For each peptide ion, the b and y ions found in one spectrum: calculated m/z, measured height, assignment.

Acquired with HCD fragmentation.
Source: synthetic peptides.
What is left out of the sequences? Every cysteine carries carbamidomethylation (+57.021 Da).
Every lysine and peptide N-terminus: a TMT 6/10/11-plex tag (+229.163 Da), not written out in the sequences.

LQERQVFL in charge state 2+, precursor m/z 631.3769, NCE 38
132.102 10 y1
279.170 62 y2
343.254 53 b1
378.239 3 y3
378.732 100 b4^2
442.761 59 b5^2
471.313 50 b2
492.295 64 b6^2
565.830 53 b7^2
600.355 50 b3
662.398 33 y5
756.457 16 b4
791.441 10 y6
884.515 3 b5
919.500 33 y7
983.584 5 b6
1130.652 2 b7

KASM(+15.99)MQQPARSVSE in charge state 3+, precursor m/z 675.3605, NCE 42
148.060 19 y1
235.092 32 y2
294.218 28 b1^2
329.736 23 b2^2
373.196 6 y7^2
373.252 75 b3^2
446.770 12 b4^2
512.290 12 b5^2
576.320 15 b6^2
577.294 10 y5
587.428 13 b1
640.349 24 b7^2
745.384 100 y7
745.497 6 b3
802.444 5 b10^2
873.442 20 y8
1001.501 15 y9
1132.542 8 y10

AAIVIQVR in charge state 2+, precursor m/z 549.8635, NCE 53
175.119 50 y1
258.169 1 y4^2
274.187 8 y2
301.207 46 b1
372.244 100 b2
485.328 84 b3
515.330 3 y4
584.397 30 b4
614.398 2 y5
697.481 2 b5

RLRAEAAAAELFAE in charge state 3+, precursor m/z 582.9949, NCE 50
148.060 100 y1
219.098 37 y2
328.232 6 b3^2
363.750 4 b4^2
386.271 9 b1
428.272 28 b5^2
463.790 22 b6^2
499.309 62 b7^2
534.827 87 b8^2
570.346 61 b9^2
634.867 69 b10^2
691.409 3 b11^2
997.610 2 b7
1068.648 3 b8
1139.685 3 b9

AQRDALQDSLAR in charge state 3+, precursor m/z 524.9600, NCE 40
175.119 70 y1
246.156 11 y2
293.187 8 b3^2
301.207 13 b1
350.701 38 b4^2
359.240 6 y3
386.219 11 b5^2
429.266 19 b2
442.761 15 b6^2
446.272 76 y4
506.790 18 b7^2
561.299 29 y5
564.304 100 b8^2
572.807 2 y10^2
607.820 47 b9^2
636.836 3 y11^2
664.362 12 b10^2
689.358 35 y6
699.881 13 b11^2
771.431 2 b5
802.442 15 y7
873.479 21 y8
884.515 3 b6
988.506 14 y9
1127.601 8 b8
1144.607 2 y10
1214.633 6 b9

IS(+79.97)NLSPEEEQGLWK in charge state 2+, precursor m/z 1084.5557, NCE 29
343.254 36 b1
376.276 85 y1
510.253 14 b2
562.355 53 y2
624.296 6 b3
675.439 9 y3
732.461 26 y4
737.380 40 b4
824.412 24 b5
860.519 23 y5
989.562 17 y6
1050.507 11 b7
1118.604 20 y7
1179.550 7 b8
1247.647 6 y8
1308.592 9 b9
1344.700 100 y9
1431.732 36 y10
1544.816 7 y11
1606.756 5 b12
1658.859 20 y12

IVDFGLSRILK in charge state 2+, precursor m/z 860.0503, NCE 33
343.254 33 b1
376.276 17 y1
557.350 50 b3
581.879 100 y8^2
1162.751 33 y8

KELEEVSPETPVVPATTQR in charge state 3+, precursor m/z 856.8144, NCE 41
175.119 16 y1
294.218 3 b1^2
303.178 4 y2
337.185 5 y6^2
358.739 22 b2^2
404.225 3 y3
415.281 13 b3^2
479.802 51 b4^2
505.273 6 y4
544.324 100 b5^2
576.310 6 y5
587.428 10 b1
593.858 29 b6^2
637.374 26 b7^2
673.363 66 y6
685.900 2 b8^2
716.471 12 b2
741.402 2 y14^2
750.422 9 b9^2
772.431 16 y7
800.945 3 b10^2
829.555 7 b3
871.500 8 y8
958.597 14 b4
968.552 42 y9
1069.600 10 y10
1087.640 22 b5
1186.708 6 b6
1198.643 3 y11
1273.740 6 b7
1295.695 8 y12
1382.727 3 y13